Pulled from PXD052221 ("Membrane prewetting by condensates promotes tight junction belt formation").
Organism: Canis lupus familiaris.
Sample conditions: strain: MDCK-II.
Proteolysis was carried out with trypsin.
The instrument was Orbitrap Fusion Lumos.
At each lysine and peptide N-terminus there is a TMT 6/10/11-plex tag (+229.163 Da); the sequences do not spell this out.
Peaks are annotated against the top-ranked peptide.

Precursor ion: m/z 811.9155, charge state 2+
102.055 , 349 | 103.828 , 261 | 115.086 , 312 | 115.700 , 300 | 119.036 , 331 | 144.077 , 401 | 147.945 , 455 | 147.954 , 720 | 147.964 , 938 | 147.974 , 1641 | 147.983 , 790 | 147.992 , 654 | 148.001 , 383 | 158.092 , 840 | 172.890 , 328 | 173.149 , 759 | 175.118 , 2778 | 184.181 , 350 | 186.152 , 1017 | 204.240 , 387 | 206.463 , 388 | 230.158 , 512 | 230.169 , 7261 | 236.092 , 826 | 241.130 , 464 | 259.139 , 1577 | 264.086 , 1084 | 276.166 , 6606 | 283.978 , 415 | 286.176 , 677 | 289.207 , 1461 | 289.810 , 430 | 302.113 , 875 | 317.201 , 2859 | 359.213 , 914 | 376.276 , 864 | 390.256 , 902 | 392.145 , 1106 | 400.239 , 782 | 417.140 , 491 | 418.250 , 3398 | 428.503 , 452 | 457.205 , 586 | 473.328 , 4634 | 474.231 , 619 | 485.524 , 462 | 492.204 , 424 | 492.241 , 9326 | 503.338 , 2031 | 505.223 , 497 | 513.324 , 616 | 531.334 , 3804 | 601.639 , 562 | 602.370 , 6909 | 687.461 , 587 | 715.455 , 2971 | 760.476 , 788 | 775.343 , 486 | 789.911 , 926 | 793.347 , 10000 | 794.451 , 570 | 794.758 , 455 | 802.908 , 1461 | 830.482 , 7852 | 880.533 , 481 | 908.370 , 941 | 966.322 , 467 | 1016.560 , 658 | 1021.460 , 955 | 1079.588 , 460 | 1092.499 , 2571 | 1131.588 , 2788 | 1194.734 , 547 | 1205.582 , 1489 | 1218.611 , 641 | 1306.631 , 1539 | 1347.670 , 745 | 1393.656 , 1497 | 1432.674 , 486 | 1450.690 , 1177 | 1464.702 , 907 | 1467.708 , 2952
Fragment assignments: 175.118 = y1 +R, 276.166 = y2 +T, 492.241 = y4 +SE, 793.347 = y6 +WD, 908.370 = y7 +D, 1021.460 = y8 +I, 1092.499 = y9 +A, 1205.582 = y10 +L, 1306.631 = y11 +T, 317.201 = b1 +S, 418.250 = b2 +T, 531.334 = b3 +L, 602.370 = b4 +A, 715.455 = b5 +I, 830.482 = b6 +D, 1016.560 = b7 +W, 1131.588 = b8 +D, 1218.611 = b9 +S, 1347.670 = b10 +E, 158.092 = y1-NH3, 259.139 = y2-NH3, 474.231 = y4-H2O, 775.343 = y6-H2O, 400.239 = b2-H2O, 513.324 = b3-H2O, 289.207 = a1, 390.256 = a2, 503.338 = a3, 687.461 = a5, 802.908 = parent-H2O²⁺, 286.176 = internal-TLA, 302.113 = internal-DW, 417.140 = internal-DWD, 102.055 = immonium E, 230.169 = whole tag
First choice: STLAIDWDSETR
Confidence: 99%
Modified residues: only the fixed ones | Share of listed intensity explained: 71% | Cleavages seen: 11 of 11 | From protein: Ubiquitin carboxyl-terminal hydrolase (USP4, A0A8C0NH91) | Species: Canis lupus